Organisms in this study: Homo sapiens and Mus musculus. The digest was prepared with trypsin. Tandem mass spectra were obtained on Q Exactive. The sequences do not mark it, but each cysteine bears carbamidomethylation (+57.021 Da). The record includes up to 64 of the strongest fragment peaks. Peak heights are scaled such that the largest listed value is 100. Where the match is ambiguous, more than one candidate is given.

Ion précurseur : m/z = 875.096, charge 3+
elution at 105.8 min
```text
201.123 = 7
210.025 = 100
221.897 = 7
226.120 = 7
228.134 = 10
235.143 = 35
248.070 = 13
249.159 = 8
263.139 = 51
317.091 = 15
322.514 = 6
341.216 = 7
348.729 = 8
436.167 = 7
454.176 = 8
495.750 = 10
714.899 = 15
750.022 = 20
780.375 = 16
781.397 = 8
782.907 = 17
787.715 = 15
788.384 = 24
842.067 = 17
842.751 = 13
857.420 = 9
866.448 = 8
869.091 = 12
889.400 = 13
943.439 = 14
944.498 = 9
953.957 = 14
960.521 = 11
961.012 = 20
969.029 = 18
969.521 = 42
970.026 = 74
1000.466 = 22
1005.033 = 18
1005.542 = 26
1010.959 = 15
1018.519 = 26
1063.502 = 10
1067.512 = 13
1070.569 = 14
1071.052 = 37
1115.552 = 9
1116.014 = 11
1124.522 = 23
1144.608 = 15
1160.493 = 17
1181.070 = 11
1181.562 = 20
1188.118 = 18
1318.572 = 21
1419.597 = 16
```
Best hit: VYINLDKETKTGTCGYCGLQFR
Estimated probability: 0.99
Modified residues: only the fixed ones | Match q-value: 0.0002 | Protein match: NADH dehydrogenase [ubiquinone] iron-sulfur protein 6, mitochondrial (NDUFS6, O75380) | Protein positions: 99-120 | Protein's organism: Homo sapiens | Neutral mass: 2622.266 Da
Annotation: 263.139 [b2], 235.143 [a2], 1124.522 [y19^2], 1000.466 [y8], 1318.572 [y11], 750.022 [y19^3], 1181.562 [y20^2 M+1], 842.067 [y21^3], 1160.493 [y9], 1419.597 [y12], 780.375 [y6], 1010.959 [y17^2], 787.715 [y20^3], 943.439 [y7], 889.400 [y15^2], 1067.512 [y18^2], 869.091 [precursor-18^3], 1116.014 [y19-17^2], 1181.070 [y20^2], 341.216 [internal INL]